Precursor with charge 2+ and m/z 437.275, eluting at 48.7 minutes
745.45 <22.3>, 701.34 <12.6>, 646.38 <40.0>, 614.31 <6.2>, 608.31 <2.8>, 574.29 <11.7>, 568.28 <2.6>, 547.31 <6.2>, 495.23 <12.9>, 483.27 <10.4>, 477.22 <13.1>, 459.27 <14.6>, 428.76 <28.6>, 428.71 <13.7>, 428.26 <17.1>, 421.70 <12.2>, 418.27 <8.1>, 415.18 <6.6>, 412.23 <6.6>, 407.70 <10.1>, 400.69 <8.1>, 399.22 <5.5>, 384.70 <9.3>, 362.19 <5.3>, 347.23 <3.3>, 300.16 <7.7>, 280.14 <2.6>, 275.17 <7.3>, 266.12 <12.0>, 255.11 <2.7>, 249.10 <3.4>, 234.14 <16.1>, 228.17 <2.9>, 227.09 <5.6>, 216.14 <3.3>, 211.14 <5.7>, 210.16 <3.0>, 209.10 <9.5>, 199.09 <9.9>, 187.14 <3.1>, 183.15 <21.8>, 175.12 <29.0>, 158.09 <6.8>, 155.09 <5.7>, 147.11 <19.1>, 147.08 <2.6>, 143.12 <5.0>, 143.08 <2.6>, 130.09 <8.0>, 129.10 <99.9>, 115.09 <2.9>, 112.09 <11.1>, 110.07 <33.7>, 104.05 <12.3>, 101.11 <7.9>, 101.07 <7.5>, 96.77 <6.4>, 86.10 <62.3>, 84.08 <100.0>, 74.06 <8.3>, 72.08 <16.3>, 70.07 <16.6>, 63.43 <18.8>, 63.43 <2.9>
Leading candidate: KVVEALSK [very strong, 99%]
Modified residues: none
Monoisotopic mass: 872.5331 Da
Bonds covered: 7 of 7
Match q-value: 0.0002
Neutral mass: 872.535 Da
Residues the ladder does not order: none
Fragment matches:
m/z 72.08: imm(V)
m/z 84.08: imm(K-NH3)
m/z 86.10: imm(L/I)
m/z 101.11: a1
m/z 129.10: y1-H2O
m/z 130.09: y1-NH3
m/z 147.11: y1
m/z 210.16: b2-H2O
m/z 211.14: b2-NH3
m/z 216.14: y2-H2O
m/z 228.17: b2
m/z 234.14: y2
m/z 300.16: int(VEA)
m/z 347.23: y3
m/z 399.22: int(VVEA)
m/z 418.27: y4
m/z 428.76: p-NH3++
m/z 547.31: y5
m/z 646.38: y6
m/z 745.45: y7

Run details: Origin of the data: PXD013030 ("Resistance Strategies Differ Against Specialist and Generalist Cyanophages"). Sample conditions: organism: Synechococcus; treatment: cyanophage infection. Digestion enzyme: trypsin. Fragmentation by HCD; spectra measured on Q Exactive.